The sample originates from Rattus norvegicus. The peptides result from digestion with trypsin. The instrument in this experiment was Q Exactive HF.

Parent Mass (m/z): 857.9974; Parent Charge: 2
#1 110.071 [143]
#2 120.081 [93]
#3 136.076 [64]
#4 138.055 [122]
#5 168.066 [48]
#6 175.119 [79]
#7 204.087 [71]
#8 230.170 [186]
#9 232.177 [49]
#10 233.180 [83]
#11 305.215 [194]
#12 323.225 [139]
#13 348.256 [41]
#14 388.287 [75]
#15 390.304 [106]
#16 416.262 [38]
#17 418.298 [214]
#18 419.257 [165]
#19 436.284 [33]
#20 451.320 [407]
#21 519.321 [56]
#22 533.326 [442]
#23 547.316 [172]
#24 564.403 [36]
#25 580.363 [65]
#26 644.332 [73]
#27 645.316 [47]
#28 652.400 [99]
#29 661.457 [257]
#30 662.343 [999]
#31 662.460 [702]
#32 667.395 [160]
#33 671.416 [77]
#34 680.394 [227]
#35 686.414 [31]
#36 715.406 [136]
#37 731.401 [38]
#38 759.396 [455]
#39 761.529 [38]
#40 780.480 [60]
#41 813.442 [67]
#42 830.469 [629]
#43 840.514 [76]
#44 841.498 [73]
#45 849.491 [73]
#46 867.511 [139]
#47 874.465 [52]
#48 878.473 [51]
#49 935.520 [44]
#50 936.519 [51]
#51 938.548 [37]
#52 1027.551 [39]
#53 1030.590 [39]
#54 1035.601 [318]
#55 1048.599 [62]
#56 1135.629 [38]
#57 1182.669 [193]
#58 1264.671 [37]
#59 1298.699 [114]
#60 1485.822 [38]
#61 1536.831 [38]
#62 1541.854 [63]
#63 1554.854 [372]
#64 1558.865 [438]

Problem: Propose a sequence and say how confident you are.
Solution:
* (tmtpro)-IDFPASLSEK(tmtpro)	high

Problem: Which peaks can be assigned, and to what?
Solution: y(1) +K(tmtpro) (451.320) | y(2) +E (580.363) | y(3) +S (667.395) | y(4) +L (780.480) | y(5) +S (867.511) | y(6) +A (938.548) | y(7) +P (1035.601) | y(8) +F (1182.669) | b(1) +(tmtpro)-I (418.298) | b(2) +D (533.326) | b(3) +F (680.394) | b(6) +PAS (935.520) | b(7) +L (1048.599) | b(8) +S (1135.629) | b(9) +E (1264.671) | b(5)-H2O (830.469) | b(7)-H2O (1030.590) | a(1) (390.304) | a(3) (652.400) | p-NH3(2+) (849.491) | F immonium (120.081) | whole tag (305.215) | b(6) isotope (936.519)